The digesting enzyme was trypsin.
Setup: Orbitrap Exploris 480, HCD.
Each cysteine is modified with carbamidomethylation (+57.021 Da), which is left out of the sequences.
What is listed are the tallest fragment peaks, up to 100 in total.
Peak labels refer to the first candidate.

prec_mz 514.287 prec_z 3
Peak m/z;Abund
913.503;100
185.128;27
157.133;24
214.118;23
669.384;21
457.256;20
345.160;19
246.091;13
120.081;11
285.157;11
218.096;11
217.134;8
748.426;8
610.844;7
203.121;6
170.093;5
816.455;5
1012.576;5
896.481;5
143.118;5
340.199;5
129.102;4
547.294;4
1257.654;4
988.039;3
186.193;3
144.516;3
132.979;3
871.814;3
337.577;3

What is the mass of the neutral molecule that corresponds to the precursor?
1539.839 Da [(m/z − 1.00728) × 3].

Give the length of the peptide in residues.
13 residues.

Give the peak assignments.
imm F (120.081) | a2 (157.133) | b2 (185.128) | internal-VN (214.118) | internal-NM-CO (218.096) | internal-NM (246.091) | internal-AVN (285.157) | internal-VNM (345.160) | y7²⁺ (457.256) | y5 (669.384) | internal-PFPRLH (748.426) | y6 (816.455) | y7-NH3 (896.481) | y7 (913.503) | y8 (1012.576) | y10 (1257.654)

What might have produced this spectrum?
LAVNMVPFPRLHF (prob. 0.99)